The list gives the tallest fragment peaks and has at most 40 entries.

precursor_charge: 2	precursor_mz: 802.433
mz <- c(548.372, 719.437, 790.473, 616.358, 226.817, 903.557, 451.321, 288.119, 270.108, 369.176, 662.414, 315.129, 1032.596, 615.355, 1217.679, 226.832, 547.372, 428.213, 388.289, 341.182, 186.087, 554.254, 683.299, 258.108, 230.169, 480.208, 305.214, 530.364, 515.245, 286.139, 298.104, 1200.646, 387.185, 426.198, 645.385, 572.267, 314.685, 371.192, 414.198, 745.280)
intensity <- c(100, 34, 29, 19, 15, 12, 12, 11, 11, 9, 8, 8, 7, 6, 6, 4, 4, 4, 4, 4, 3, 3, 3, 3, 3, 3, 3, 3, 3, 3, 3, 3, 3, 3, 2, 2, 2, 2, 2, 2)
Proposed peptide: GETVGQELAGNPK[TMTpro]
Estimated probability: 0.99
Calculated mass: 1602.8538 Da
Bond coverage: 9 of 12
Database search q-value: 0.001
Observed mass: 1602.851 Da
Interpreted peaks:
451.32: y1
548.37: y2
662.41: y3
719.44: y4
790.47: y5
903.56: y6
1032.60: y7
1217.68: y9
288.12: b3
387.19: b4
572.27: b6
530.36: y2-H2O
645.39: y3-NH3
1200.65: y9-NH3
270.11: b3-H2O
369.18: b4-H2O
426.20: b5-H2O
554.25: b6-H2O
683.30: b7-H2O
186.09: int GQ
258.11: int QE
315.13: int GQE
371.19: int QEL
414.20: int VGQE
428.21: int GQEL
305.21: whole tag

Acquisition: Peptides were produced with trypsin as the protease. Note that the instrument was Orbitrap Fusion Lumos.